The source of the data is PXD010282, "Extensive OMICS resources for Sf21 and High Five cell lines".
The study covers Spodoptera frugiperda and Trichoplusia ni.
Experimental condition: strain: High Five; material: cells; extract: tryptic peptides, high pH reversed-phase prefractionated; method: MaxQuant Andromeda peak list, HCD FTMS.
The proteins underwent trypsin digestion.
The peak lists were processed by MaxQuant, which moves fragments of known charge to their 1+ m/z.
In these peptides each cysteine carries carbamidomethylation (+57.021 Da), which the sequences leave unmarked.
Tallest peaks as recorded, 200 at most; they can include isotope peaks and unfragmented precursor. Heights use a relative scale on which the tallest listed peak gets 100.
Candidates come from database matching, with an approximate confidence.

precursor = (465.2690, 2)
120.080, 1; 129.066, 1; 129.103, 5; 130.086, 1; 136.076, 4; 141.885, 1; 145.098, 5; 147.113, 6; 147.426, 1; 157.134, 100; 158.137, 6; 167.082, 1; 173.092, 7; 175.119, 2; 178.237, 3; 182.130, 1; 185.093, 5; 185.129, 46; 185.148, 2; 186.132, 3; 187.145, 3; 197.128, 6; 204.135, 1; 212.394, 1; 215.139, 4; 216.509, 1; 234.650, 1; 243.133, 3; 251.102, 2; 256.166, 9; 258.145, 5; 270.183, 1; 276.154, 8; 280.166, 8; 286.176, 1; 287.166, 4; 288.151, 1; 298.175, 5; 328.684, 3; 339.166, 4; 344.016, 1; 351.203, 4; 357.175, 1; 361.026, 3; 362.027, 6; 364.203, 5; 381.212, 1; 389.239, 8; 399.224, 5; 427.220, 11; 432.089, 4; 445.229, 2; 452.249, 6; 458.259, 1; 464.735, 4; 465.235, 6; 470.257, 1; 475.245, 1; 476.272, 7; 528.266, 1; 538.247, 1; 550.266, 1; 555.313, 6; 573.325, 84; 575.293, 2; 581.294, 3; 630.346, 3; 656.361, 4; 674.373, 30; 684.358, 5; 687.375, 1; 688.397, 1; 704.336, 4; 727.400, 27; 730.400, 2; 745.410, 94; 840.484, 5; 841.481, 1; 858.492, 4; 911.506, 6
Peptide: ALATPSIEK (0.99)
Monoisotopic mass: 928.5229 Da
Precursor mass error: +0.5 ppm
Bonds covered: 8 of 8
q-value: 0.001
Precursor neutral mass: 928.523 Da
Order taken from the database: none
Ions assigned:
* 129.103 = y1-H2O
* 130.086 = y1-NH3
* 145.098 = AT-CO internal
* 147.113 = y1
* 157.134 = a2
* 158.137 = a2 M+1
* 167.082 = PS-H2O internal
* 173.092 = AT internal
* 185.093 = PS internal
* 185.129 = b2
* 186.132 = b2 M+1
* 215.139 = IE-CO internal
* 243.133 = IE internal
* 256.166 = b3
* 258.145 = y2-H2O
* 276.154 = y2
* 280.166 = PSI-H2O internal
* 286.176 = LAT internal
* 287.166 = y5++
* 298.175 = PSI internal
* 328.684 = y6-H2O++
* 357.175 = ATPS internal
* 364.203 = y7-H2O++
* 389.239 = y3
* 399.224 = TPSI internal
* 427.220 = PSIE internal
* 458.259 = y4-H2O
* 476.272 = y4
* 555.313 = y5-H2O
* 573.325 = y5
* 656.361 = y6-H2O
* 674.373 = y6
* 727.400 = y7-H2O
* 745.410 = y7
* 840.484 = y8-H2O
* 841.481 = y8-H2O M+1
* 858.492 = y8